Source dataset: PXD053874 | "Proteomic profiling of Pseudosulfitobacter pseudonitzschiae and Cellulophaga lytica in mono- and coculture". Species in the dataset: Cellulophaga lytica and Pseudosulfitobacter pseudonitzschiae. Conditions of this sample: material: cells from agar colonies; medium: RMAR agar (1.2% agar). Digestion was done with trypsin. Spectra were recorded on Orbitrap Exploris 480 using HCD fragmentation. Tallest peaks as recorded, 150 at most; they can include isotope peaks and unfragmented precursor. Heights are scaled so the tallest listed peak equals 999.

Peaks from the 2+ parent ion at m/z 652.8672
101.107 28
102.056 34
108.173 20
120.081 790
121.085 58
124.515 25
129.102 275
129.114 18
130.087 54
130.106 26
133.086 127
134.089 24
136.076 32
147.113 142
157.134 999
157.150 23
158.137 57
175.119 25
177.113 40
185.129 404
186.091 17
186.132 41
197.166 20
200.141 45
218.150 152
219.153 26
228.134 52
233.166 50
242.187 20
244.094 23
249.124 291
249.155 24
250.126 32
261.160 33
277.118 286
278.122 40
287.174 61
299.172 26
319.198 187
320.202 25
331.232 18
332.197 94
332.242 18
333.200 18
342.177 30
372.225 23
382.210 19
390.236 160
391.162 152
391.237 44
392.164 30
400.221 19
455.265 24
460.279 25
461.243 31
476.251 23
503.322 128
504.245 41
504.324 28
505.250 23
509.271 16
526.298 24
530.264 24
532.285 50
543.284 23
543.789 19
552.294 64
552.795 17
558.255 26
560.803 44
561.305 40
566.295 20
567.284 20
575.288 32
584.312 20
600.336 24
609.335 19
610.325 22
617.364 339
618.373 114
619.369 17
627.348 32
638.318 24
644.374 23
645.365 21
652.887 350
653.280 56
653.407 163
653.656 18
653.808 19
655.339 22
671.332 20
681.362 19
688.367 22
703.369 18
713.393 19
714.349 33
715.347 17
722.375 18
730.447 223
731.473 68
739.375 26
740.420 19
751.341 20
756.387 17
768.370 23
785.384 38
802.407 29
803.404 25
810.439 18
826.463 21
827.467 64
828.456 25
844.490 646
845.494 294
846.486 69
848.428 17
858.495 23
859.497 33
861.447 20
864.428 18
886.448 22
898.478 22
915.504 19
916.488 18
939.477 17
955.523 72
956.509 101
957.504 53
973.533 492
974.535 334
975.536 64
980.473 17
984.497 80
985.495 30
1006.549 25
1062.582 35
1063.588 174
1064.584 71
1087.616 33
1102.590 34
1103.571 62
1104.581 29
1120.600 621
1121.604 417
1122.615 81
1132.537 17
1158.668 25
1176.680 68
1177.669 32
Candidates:
* AIFENLNLATAK: 99%
Modifications: none; Formula: C59H97N15O18; Theoretical neutral mass: 1303.7136 Da; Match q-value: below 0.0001; Source protein: 4-hydroxy-tetrahydrodipicolinate synthase (dapA, F0RF94); Protein positions: 257-268
Fragment ions:
147.113: y1
218.150: y2
319.198: y3
390.236: y4
503.322: y5
617.364: y6
730.447: y7
844.490: y8
973.533: y9
1120.600: y10
560.803: y10^2
185.129: b2
332.197: b3
461.243: b4
575.288: b5
688.367: b6
802.407: b7
915.504: b8
129.102: y1-18
130.087: y1-17
200.141: y2-18
372.225: y4-18
600.336: y6-17
827.467: y8-17
955.523: y9-18
956.509: y9-17
1102.590: y10-18
1103.571: y10-17
552.294: y10-17^2
558.255: b5-17
785.384: b7-17
898.478: b8-17
157.134: a2
228.134: int. NL
233.166: int. IF-28
244.094: int. EN
249.124: int. FE-28
261.160: int. IF
277.118: int. FE
299.172: int. NLA
342.177: int. NLN
391.162: int. FEN
400.221: int. NLAT
455.265: int. NLNL
504.245: int. IFEN
101.107: K immonium
102.056: E immonium
120.081: F immonium
121.085: F immonium M+1
130.106: y1-18 M+1
158.137: a2 M+1
186.132: b2 M+1
219.153: y2 M+1
250.126: int. FE-28 M+1
278.122: int. FE M+1
320.202: y3 M+1
333.200: b3 M+1
391.237: y4 M+1
392.164: int. FEN M+1
504.324: y5 M+1
505.250: int. IFEN M+1
552.795: y10-17^2 M+1
561.305: y10^2 M+1
803.404: b7 M+1
845.494: y8 M+1
957.504: y9-17 M+1
974.535: y9 M+1
975.536: y9 M+2
1104.581: y10-17 M+1
1121.604: y10 M+1
1122.615: y10 M+2
Likely interfering peptide: KIGFGELVEIAK/2 at m/z 652.39, with b2 242.187, y3 331.232, y4 460.279, y8 858.495, y10 1062.582